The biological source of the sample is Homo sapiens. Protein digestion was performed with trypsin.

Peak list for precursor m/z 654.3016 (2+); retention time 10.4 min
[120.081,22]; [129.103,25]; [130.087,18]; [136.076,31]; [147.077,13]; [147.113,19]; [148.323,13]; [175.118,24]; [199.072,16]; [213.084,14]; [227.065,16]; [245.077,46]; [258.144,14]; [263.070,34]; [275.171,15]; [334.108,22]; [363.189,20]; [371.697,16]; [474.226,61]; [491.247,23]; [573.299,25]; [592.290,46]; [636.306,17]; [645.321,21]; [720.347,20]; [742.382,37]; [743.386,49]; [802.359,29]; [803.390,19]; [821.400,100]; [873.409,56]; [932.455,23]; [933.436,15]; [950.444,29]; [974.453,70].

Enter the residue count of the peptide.
11 residues.

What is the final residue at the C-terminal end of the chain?
The residue is lysine (K).

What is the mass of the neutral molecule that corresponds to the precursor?
1306.589 Da; that is (m/z − 1.00728) times 2.

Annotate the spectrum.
[(129.103, "y1-H2O"), (130.087, "y1-NH3"), (147.113, "y1"), (227.065, "b2-H2O"), (245.077, "b2"), (258.144, "y2-H2O"), (363.189, "y3"), (491.247, "y4"), (592.290, "y5"), (720.347, "y6"), (803.390, "y7-H2O"), (821.400, "y7"), (950.444, "y8")]

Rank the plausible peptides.
EDLETQTQSEK (99%)